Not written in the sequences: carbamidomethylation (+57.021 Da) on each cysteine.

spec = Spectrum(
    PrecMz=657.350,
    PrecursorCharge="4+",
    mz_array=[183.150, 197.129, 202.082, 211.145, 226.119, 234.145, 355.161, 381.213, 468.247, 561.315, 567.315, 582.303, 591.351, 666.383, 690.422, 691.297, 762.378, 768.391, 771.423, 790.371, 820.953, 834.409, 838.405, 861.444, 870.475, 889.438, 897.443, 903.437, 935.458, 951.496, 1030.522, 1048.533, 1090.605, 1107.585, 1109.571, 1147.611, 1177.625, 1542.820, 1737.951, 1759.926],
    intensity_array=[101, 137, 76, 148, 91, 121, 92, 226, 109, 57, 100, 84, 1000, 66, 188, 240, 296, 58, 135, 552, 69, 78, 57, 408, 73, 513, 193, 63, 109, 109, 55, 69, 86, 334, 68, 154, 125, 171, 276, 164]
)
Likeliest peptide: SNPQELVVPVIGGHSGETIVPLFSK and a sodium ion in place of a proton (+21.982 Da), position not fixed by the fragments - 0.90
Measured neutral mass: 2625.371 Da
Fragment assignments:
m/z 591.351: y5
m/z 790.371: b7
m/z 889.438: b8
m/z 861.444: a8
m/z 762.378: a7
m/z 1737.951: y17
m/z 691.297: b6
m/z 381.213: y3
m/z 690.422: y6
m/z 211.145: int. PL
m/z 197.129: int. VP
m/z 771.423: y15^2+
m/z 234.145: y2
m/z 183.150: int. PL-CO
m/z 226.119: int. PQ
m/z 1090.605: y10
m/z 202.082: b2
m/z 820.953: y16^2+
m/z 903.437: b18-H2O^2+
m/z 561.315: int. PVIGGH

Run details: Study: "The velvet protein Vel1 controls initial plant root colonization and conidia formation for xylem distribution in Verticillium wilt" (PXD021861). Sample from Verticillium dahliae JR2. Recorded for this sample: strain: JR2; material: mycelium; medium: potato dextrose medium; time: 72 h growth; extract: GFP-Trap affinity pull-down. Protein cleavage by trypsin. Recorded on Q Exactive HF. The software merged each recognised isotope cluster into one peak at charge 1.